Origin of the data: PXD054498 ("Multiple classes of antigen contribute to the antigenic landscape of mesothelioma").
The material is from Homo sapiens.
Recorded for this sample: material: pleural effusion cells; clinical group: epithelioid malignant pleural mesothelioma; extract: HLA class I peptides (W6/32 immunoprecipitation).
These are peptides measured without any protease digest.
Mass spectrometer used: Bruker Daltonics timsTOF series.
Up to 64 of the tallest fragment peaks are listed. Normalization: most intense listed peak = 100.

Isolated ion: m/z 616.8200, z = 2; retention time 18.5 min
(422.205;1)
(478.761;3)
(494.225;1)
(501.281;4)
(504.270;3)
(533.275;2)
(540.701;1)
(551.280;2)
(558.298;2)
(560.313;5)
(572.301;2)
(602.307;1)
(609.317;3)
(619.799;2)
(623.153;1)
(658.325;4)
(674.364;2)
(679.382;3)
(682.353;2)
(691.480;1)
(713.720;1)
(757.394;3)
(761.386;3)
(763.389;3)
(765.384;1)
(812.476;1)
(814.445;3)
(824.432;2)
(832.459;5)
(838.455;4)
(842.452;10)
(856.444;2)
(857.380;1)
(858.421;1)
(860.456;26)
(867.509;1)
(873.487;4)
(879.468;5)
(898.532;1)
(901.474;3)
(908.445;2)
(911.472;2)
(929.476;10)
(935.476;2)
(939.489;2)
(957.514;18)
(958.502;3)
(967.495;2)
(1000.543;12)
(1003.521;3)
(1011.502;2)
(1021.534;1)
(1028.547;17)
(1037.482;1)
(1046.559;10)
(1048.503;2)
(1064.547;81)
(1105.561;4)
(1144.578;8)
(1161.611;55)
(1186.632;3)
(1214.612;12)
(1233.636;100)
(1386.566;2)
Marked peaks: y5 = 682.35, y6 +R = 838.46, y7 +E = 967.50, y8 +P = 1064.55, y9 +P = 1161.61, b5 = 551.28, b6 +K = 679.38, b7 +Y = 842.45, b8 +S = 929.48, b9 +V = 1028.55, y9-17 = 1144.58, y9-18^2 = 572.30, b5-18 = 533.28, b7-18 = 824.43, b8-18 = 911.47, b9-17 = 1011.50, a7 = 814.45, a8 = 901.47, a9 = 1000.54, PERKY internal = 674.36, PERKYS internal = 761.39
Peptide: APPERKYSVW
Est. probability: 0.99
Monoisotopic mass: 1231.6350 Da | Intensity explained: 47% | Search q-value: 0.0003 | Order taken from the database: none